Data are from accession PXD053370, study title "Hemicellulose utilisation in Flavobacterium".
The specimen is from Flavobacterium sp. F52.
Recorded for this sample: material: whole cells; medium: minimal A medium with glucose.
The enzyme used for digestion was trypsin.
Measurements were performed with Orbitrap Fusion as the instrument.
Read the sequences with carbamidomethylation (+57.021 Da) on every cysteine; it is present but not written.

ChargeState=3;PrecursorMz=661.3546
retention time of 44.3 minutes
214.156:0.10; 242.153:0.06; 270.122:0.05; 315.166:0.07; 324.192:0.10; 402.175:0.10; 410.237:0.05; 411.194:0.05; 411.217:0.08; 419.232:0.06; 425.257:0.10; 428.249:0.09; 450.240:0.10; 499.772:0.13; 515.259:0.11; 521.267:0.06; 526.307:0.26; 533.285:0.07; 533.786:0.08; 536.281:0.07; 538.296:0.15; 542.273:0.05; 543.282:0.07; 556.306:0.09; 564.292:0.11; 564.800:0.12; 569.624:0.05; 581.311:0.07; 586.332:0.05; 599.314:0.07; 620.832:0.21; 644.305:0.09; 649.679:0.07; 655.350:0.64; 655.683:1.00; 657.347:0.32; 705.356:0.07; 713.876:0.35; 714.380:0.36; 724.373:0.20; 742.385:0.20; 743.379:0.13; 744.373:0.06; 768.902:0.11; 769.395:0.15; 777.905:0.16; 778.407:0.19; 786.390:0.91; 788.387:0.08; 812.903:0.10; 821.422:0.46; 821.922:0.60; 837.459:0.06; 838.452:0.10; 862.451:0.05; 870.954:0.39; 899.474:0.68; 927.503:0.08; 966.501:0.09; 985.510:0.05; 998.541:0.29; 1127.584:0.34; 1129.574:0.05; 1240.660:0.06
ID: NIVTQWLEVIEMTHLR
Conf.: 99%
Mods: none
Calculated mass: 1981.0455 Da
Explained intensity: 66%
Cleavages seen: 10 of 15
Precursor neutral mass: 1981.042 Da
Order not fixed by the main ion series: N1-T4, H14-R16
Peak labels:
- 410.24: b4-H2O
- 425.26: y3
- 428.25: b4
- 450.24: y7^2
- 499.77: y8^2
- 515.26: int(VTQW)
- 526.31: y4
- 538.30: b5-H2O
- 556.31: b5
- 564.29: y9^2
- 620.83: y10^2
- 655.35: p-H2O^3
- 655.68: p-NH3^3
- 657.35: y5
- 713.88: y11^2
- 714.38: y11^2 iso1
- 724.37: b6-H2O
- 742.39: b6
- 768.90: y12-H2O^2
- 769.40: y12-NH3^2
- 777.91: y12^2
- 778.41: y12^2 iso1
- 786.39: y6
- 837.46: b7-H2O
- 899.47: y7
- 966.50: b8-H2O
- 998.54: y8
- 1127.58: y9
- 1240.66: y10